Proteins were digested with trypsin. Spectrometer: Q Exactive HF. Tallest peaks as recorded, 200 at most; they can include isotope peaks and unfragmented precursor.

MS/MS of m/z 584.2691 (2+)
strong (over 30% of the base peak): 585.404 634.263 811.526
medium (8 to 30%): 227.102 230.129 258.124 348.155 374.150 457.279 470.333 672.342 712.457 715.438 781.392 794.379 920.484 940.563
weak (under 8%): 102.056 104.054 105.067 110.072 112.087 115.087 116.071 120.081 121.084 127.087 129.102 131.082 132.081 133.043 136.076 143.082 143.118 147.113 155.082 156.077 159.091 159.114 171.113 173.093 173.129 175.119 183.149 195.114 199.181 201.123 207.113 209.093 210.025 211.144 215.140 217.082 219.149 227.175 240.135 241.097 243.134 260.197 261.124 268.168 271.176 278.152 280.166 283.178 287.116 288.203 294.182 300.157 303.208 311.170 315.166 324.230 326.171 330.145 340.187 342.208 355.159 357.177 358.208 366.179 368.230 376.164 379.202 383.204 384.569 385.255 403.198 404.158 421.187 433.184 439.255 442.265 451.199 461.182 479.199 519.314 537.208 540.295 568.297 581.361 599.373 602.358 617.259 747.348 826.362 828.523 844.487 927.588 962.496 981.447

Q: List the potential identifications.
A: WAYLPYSMH
Match confidence: very strong
Could also be: nothing close

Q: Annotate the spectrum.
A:
m/z 156.077: y(1)
m/z 287.116: y(2)
m/z 374.150: y(3)
m/z 537.208: y(4)
m/z 634.263: y(5)
m/z 747.348: y(6)
m/z 981.447: y(8)
m/z 258.124: b(2)
m/z 421.187: b(3)
m/z 794.379: b(6)
m/z 230.129: a(2)
m/z 330.145: internal PYS-H2O
m/z 348.155: internal PYS
m/z 104.054: immonium M
m/z 110.072: immonium H
m/z 136.076: immonium Y
m/z 159.091: immonium W

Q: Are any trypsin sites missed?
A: No missed sites.

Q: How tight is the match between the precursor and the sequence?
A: From the calculated m/z, 584.2682, an error of +1.5 ppm follows.